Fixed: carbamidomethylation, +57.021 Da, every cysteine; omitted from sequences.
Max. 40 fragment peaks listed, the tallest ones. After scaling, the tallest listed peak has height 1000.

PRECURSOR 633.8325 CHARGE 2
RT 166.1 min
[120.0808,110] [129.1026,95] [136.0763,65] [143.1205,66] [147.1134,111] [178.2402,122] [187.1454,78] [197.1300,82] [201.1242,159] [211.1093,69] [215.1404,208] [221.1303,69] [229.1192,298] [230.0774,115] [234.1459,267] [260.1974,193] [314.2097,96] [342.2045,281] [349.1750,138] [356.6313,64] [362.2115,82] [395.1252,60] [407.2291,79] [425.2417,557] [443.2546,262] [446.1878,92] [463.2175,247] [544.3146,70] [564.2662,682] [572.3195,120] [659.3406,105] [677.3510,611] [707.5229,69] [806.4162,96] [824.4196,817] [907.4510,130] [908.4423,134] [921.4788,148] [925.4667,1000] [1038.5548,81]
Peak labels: immonium F 120.0808, y1-H2O 129.1026, y1 147.1134, int. LT-CO 187.1454, int. LT-H2O 197.1300, a2 201.1242, b2-H2O 211.1093, int. LT 215.1404, b2 229.1192, int. ND 230.0774, y2 234.1459, a3 314.2097, b3 342.2045, y3 349.1750, int. LTF 362.2115, b4-H2O 425.2417, b4 443.2546, y4-NH3 446.1878, y4 463.2175, y5 564.2662, y6-H2O 659.3406, y6 677.3510, y7-H2O 806.4162, y7 824.4196, y8-H2O 907.4510, y8-NH3 908.4423, y8 925.4667, y9 1038.5548
Proposed peptides:
1) [Formyl]-SLLTFLTNDSK (90%)
Elemental formula: C56H91N13O20 | Monoisotopic mass: 1265.6503 Da | Mass error: +0.1 ppm | Explained intensity: 86% | Bonds covered: 9 of 10 | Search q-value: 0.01 | Measured neutral mass: 1265.650 Da

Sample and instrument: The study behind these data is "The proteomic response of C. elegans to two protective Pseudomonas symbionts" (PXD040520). The biological material was derived from Caenorhabditis elegans. About 1,500 worms per replicate were lysed with SDS/guanidinium buffer, sonicated with glass beads, reduced, alkylated and digested by SP3. Label-free DDA HCD nanoLC-MS/MS used a 2 h gradient on a 50 cm C18 column with an Orbitrap Fusion Lumos. Sample conditions: material: whole body; genotype: wild type; treatment: Pseudomonas lurida MYb11; time: 12 h post L4 (young adult); medium: peptone-free medium plates. The enzyme used for digestion was trypsin. Instrument: Orbitrap Fusion Lumos, HCD.